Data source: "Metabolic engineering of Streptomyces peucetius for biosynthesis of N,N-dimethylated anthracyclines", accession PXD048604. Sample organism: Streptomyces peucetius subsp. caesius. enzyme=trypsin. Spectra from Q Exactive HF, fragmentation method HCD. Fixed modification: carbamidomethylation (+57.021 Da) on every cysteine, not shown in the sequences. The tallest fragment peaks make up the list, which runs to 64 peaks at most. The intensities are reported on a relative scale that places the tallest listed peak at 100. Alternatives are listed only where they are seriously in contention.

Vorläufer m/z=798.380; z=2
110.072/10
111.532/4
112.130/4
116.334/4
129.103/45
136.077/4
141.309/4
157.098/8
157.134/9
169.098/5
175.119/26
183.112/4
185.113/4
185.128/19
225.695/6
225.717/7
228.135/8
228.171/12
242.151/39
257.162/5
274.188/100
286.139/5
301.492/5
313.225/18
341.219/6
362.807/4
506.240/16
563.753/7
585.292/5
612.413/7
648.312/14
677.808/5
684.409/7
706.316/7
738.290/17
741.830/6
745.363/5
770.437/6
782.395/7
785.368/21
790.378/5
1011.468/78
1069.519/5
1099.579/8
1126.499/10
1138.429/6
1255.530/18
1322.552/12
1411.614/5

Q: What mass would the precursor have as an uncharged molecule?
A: 1594.745 Da, i.e. (m/z − 1.00728) × 2.

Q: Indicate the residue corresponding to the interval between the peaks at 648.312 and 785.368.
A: Gap of 137.056 observed, consistent with residue mass 137.059 for histidine (H).

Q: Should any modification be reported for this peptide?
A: No, none.

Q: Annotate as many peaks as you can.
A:
* 110.072 = imm(H)
* 129.103 = internal GV-CO
* 157.098 = internal GV
* 157.134 = a2
* 175.119 = y1
* 185.128 = b2
* 228.135 = internal AGV
* 242.151 = b3
* 257.162 = y2-NH3
* 274.188 = y2
* 286.139 = internal GVE
* 313.225 = a4
* 341.219 = b4
* 506.240 = y8(2+)
* 563.753 = y9(2+)
* 585.292 = b6
* 648.312 = y5
* 677.808 = y11(2+)
* 706.316 = y12(2+)
* 738.290 = internal PEHMQD
* 741.830 = y13(2+)
* 785.368 = y6
* 1011.468 = y8
* 1126.499 = y9
* 1255.530 = y10
* 1322.552 = b12
* 1411.614 = y12

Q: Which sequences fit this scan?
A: LAGVEDPEHMQDVR
Assignment confidence: firm

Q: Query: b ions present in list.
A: b2, b3, b4, b6 and b12.

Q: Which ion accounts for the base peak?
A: For m/z 274.188, the assignment is y2: the last 2 residues (VR), charge 1+.

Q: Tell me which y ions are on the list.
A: y1, y2, y5, y6, y8, y9, y10, y11, y12 and y13.